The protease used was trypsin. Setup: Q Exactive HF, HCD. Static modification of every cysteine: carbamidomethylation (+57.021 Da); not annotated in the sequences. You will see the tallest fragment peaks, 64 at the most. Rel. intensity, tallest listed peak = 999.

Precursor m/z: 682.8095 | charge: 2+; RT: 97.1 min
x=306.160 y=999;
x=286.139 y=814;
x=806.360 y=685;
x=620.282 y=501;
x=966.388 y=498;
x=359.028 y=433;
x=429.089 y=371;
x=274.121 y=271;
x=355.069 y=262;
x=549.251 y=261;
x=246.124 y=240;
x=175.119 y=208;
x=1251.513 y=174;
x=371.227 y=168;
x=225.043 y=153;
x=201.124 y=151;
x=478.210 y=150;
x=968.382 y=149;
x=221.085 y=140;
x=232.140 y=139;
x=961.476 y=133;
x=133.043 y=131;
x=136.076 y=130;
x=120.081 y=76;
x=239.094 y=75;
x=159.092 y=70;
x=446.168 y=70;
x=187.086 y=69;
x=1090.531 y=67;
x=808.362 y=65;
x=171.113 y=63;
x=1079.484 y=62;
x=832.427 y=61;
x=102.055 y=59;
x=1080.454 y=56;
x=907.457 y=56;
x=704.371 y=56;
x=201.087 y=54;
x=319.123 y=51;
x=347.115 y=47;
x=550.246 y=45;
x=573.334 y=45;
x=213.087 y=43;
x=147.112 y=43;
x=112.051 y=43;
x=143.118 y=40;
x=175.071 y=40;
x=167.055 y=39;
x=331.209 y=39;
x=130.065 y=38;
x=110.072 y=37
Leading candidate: IGDLCWAAGDMR 0.99
Molecular formula: C57H89N17O18S2 | Precursor mass error: +2.3 ppm | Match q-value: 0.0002 | Observed mass: 1363.604 Da
Fragment ions:
  306.160 y2
  286.139 b3
  806.360 y7
  620.282 y6
  966.388 y8
  175.119 y1
  1251.513 y11
  478.210 y4
  133.043 Imm-C(cam)
  159.092 Imm-W
  446.168 int. GDLC
  171.113 b2
  1079.484 y9
  319.123 int. CW-CO
  347.115 int. CW
  143.118 a2
Likely interfering peptide: SWEEQMIEVGR, 2+, precursor 682.32. Ions: y2 232.140, b2 274.121, y3 331.209, y5 573.334, y6 704.371, y8 961.476